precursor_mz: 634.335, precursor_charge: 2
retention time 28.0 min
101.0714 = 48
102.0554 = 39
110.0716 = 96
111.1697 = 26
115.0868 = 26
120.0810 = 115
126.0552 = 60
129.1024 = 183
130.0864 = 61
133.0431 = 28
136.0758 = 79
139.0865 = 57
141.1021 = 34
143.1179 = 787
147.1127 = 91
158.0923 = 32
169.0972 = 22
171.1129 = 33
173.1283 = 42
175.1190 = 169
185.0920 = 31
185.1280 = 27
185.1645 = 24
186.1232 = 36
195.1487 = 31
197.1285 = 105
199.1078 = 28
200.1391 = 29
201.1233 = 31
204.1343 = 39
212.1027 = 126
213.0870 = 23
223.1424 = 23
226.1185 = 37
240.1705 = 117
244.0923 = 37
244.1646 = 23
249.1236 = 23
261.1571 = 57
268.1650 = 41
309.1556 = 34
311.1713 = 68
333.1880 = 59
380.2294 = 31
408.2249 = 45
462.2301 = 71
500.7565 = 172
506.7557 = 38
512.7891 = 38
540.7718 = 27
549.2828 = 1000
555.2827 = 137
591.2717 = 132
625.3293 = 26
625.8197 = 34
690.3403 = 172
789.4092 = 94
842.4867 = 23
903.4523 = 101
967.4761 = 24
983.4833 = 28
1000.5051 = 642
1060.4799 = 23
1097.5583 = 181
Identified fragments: y1 (175.1190), y3 (333.1880), y4 (462.2301), y5 (591.2717), y6 (690.3403), y7 (789.4092), y8 (903.4523), y9 (1000.5051), y9++ (500.7565), y10 (1097.5583), y10++ (549.2828), b1 (171.1129), b2 (268.1650), y1-NH3 (158.0923), y9-NH3 (983.4833), y10-NH3++ (540.7718), a1 (143.1179), a2 (240.1705), parent-H2O++ (625.3293), parent-NH3++ (625.8197), internal PN (212.1027), internal PPN (309.1556), internal PNV (311.1713), internal PPNV (408.2249), imm. E (102.0554)
Suggested sequence: [Carbamidomethyl]-LPPNVVEESAR - 85%
Modifications: carbamidomethylation on the N-terminus; Calculated mass: 1266.6568 Da; Explained intensity: 69%; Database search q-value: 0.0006; Observed mass: 1266.655 Da; Order taken from the database: S9-A10

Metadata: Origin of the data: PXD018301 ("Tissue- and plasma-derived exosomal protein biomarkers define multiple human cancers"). The study's record names Homo sapiens and Mus musculus. Conditions of this sample: strain: 4T1 (breast cancer cell line); material: exosomes from cell culture supernatant; extract: sequential ultracentrifugation, tryptic digest. The protein sample was treated with trypsin for digestion. Fragmentation technique: HCD.